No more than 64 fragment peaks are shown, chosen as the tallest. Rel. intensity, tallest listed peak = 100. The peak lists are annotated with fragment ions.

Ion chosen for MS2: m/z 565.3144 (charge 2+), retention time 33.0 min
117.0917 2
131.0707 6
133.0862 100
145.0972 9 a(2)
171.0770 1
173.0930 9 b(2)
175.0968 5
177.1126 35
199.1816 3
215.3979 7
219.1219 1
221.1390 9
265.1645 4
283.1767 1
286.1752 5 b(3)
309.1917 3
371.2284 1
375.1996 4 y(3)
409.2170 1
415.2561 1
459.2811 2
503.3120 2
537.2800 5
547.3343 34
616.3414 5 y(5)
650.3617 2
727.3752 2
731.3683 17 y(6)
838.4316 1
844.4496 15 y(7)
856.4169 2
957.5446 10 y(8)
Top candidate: TALLDLQNNK
How sure: 0.99
Monoisotopic mass: 1128.6139 Da
Precursor mass error: +0.3 ppm
Source protein: Decorin (DCN, P21793)
Location: 84-93
Neutral mass: 1128.614 Da
Residues the ladder does not order: T1-A2, L6-Q7, N8-K10

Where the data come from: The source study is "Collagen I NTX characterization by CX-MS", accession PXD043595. The specimen is from Bos taurus. The sample: material: tendon collagen I; extract: cyanogen bromide then trypsin digest. The protease used was trypsin. MS/MS acquired on Q Exactive HF.